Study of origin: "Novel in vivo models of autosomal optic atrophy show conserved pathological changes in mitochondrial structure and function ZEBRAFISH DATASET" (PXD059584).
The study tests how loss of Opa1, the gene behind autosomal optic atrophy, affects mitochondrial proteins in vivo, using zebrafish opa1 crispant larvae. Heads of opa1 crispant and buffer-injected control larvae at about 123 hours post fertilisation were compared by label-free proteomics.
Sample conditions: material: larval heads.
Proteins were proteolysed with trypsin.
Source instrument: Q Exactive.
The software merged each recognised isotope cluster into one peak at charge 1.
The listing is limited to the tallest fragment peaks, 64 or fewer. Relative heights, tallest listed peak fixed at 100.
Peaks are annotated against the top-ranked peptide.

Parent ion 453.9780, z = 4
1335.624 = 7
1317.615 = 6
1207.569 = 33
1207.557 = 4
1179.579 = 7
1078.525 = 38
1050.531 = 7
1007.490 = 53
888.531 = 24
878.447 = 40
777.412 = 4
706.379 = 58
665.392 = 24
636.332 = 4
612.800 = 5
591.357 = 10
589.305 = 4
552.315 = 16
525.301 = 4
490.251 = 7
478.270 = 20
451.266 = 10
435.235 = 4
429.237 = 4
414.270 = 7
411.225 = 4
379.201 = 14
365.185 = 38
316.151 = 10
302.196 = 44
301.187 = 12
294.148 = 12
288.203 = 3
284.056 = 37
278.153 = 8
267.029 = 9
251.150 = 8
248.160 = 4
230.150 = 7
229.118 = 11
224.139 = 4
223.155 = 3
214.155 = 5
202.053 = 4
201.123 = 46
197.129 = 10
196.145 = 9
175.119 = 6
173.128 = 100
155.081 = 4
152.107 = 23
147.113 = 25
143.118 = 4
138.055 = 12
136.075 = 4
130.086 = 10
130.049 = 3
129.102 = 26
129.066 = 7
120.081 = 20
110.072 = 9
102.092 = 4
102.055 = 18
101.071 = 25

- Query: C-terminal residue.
  Lysine, symbol K.

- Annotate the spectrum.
  imm. Q at 101.071, imm. E at 102.055, imm. H at 110.072, y1-H2O at 129.102, y1-NH3 at 130.086, y1 at 147.113, a2 at 201.123, b2 at 229.118, y2-CH4SO at 230.150, y2 at 294.148, y3-CH4SO at 301.187, y3 at 365.185, y4-CH4SO at 414.270, y4 at 478.270, y5-NH3 at 589.305, b7 at 878.447, b8 at 1007.490, a9 at 1050.531, b9 at 1078.525, a10 at 1179.579, b10 at 1207.569, b11-H2O at 1317.615, b11 at 1335.624

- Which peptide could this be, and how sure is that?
    DLQHRLDEAEQIAM[Oxidation]K | very strong

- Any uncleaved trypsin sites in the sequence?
  1 left uncut: after R5.

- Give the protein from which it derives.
  Myosin-7 (LOC100329748, A0AC58ISS6), residues 1796 to 1810; number of other genes with the same peptide: 7.